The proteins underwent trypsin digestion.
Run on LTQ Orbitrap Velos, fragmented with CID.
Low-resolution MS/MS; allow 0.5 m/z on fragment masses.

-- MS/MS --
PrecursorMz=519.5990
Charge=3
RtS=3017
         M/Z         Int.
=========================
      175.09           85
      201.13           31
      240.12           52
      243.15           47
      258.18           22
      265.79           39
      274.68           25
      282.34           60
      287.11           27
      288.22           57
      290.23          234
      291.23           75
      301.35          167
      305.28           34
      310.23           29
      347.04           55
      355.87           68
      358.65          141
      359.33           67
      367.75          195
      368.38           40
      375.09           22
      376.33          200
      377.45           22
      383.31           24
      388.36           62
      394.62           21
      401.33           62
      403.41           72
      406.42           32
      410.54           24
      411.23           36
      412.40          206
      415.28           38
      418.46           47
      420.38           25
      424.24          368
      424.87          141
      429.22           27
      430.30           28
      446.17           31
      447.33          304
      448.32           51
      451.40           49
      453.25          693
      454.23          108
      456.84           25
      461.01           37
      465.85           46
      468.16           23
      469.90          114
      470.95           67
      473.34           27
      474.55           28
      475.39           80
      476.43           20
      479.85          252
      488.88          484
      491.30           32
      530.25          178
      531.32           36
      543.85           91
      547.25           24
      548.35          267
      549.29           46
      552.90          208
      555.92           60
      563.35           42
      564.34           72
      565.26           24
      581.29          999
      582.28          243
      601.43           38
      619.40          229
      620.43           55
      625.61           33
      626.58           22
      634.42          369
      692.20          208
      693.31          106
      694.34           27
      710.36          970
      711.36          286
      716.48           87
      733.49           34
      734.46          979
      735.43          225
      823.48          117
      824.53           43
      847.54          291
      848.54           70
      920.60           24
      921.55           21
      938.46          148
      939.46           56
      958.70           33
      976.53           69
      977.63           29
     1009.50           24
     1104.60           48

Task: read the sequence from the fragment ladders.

Charge 3+ and m/z 519.5990 put the neutral mass of the precursor at 1555.775 Da.

y ladder from the C-terminus, baseline water + proton = 19.018:
y1 175.09: +156.07 = R
y2 290.23: +115.14 = D
y3 453.25: +163.02 = Y
y4 581.29: +128.04 = Q
y5 710.36: +129.07 = E
y6 823.48: +113.12 = L/I
y7 938.46: +114.98 = D
y8 1009.50: +71.04 = A
Taking the last y ion from MH+ leaves 547.28 = a gap consistent with D + Q, or E + N, or G + W, or R + S, after taking off the terminal +304.21

The b ions, taken from the N-terminus, build up from a proton (1.007):
b1 376.33: +375.32 = A with the terminal +304.21
b2 447.33: +71.00 = A
b3 548.35: +101.02 = T
b4 619.40: +71.05 = A
b5 734.46: +115.06 = D
b6 847.54: +113.08 = L/I
b7 976.53: +128.99 = E
b8 1104.60: +128.07 = Q
Difference between MH+ less water and the last b ion: 434.17 = a gap, not read here

Peptide match [iTRAQ8plex]-AATADLEQYDR; calc. mass 1555.779 Da. The steps do not tell L from I, so the letters chosen there are not shown by the ladders.

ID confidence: 0.99
Matched peaks: y1 175.09 | y2 290.23 | y3 453.25 | y4 581.29 | y5 710.36 | y6 823.48 | y6^2 412.40 | y7 938.46 | y7^2 469.90 | y8 1009.50 | y9^2 555.92 | b1 376.33 | b2 447.33 | b3 548.35 | b4 619.40 | b5 734.46 | b5^2 367.75 | b6 847.54 | b6^2 424.24 | b7 976.53 | b7^2 488.88 | b8 1104.60 | b8^2 552.90 | b9^2 634.42 | b10^2 692.20 | b4-18 601.43 | b5-18 716.48 | b5-18^2 358.65 | b7-18^2 479.85 | b8-18^2 543.85 | b1+i 377.45 | b2+i 448.32 | y3+i 454.23 | b3+i 549.29 | y4+i 582.28 | b4+i 620.43 | y5+i 711.36 | b5+i 735.43 | y6+i 824.53 | b6+i 848.54 | y7+i 939.46 | b7+i 977.63